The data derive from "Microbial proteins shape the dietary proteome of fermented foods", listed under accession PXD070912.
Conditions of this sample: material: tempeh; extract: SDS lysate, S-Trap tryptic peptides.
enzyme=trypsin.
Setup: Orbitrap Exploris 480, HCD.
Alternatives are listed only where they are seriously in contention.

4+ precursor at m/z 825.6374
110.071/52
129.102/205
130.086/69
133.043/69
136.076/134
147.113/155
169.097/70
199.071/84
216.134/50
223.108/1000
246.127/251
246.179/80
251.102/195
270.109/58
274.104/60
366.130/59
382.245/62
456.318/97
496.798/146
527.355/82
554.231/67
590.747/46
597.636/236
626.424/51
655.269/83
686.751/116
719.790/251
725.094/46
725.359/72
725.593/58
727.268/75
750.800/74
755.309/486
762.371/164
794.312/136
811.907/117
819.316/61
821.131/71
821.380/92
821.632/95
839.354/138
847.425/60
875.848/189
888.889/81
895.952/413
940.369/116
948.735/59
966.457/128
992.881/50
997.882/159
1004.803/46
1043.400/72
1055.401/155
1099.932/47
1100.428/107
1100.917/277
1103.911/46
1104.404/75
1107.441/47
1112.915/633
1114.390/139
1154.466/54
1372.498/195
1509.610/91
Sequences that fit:
- (+42.01)-SSADPEHREEEEAPAVGDDEDTGAHVAPIVK 90%
Modifications: acetylation on the N-terminus; Monoisotopic mass: 3298.4862 Da; Matched intensity: 45%; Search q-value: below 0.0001; Measured neutral mass: 3298.520 Da; Residues whose order the peaks leave open: S1-A3, P5-E10, G17-D21, T22-A24, P28-I29
Fragment ions: [(110.071, "imm(H)"), (129.102, "y1-H2O"), (130.086, "y1-NH3"), (147.113, "y1"), (169.097, "int(AP)"), (199.071, "b2-H2O"), (246.179, "y2"), (270.109, "b3-H2O"), (274.104, "int(SAD)"), (382.245, "y7²⁺"), (456.318, "y4"), (496.798, "y10²⁺"), (527.355, "y5"), (590.747, "b10²⁺"), (597.636, "y18³⁺"), (626.424, "y6"), (655.269, "b11²⁺"), (719.790, "b12²⁺"), (755.309, "b13²⁺"), (762.371, "y15²⁺"), (811.907, "y16²⁺"), (821.131, "precursor-H2O⁴⁺"), (821.380, "precursor-NH3⁴⁺"), (821.632, "precursor-NH3⁴⁺ isotope"), (839.354, "b15²⁺"), (847.425, "y17²⁺"), (888.889, "b16²⁺"), (895.952, "y18²⁺"), (948.735, "b27³⁺"), (966.457, "y27³⁺"), (1004.803, "y28³⁺"), (1154.466, "b21²⁺"), (1509.610, "b13")]